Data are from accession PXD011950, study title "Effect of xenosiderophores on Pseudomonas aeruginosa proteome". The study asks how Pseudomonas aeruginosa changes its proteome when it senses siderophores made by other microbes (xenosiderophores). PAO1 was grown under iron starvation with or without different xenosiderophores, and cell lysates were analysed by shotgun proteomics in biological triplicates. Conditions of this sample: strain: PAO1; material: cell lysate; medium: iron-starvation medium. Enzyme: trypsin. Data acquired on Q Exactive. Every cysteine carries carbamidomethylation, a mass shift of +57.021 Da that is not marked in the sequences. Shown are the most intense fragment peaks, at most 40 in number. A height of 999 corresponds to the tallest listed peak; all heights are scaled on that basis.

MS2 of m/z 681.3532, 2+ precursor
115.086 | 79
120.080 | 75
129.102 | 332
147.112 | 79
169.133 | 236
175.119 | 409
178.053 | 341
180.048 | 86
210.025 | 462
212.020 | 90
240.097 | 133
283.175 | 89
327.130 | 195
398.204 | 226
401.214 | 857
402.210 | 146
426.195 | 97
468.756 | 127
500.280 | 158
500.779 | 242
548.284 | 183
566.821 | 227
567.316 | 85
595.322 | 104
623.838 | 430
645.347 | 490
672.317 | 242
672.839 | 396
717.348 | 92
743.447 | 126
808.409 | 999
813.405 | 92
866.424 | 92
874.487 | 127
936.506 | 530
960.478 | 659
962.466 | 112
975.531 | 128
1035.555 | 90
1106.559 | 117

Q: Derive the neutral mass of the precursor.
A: Evaluating 2 × (m/z − 1.00728) gives 1360.692 Da.

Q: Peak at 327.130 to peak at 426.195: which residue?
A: The peaks are 99.065 apart, matching valine (V) with residue mass 99.068.

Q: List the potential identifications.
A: DGGPVKYGWNIR
Match probability: 99%

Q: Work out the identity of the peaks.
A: {"175.119": "y1", "327.130": "b4", "398.204": "a5", "426.195": "b5", "468.756": "y7 2+", "566.821": "y9 2+", "595.322": "y10 2+", "623.838": "y11 2+", "645.347": "y5", "672.839": "precursor-NH3 2+", "808.409": "y6", "936.506": "y7"}

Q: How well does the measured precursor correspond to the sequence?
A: The m/z calculates to 681.3517, so the error is +2.2 ppm.

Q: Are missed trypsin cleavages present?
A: 1, namely after K6.

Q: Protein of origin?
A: Protein hcp1 (hcp1, Q9I747), residues 146 to 157.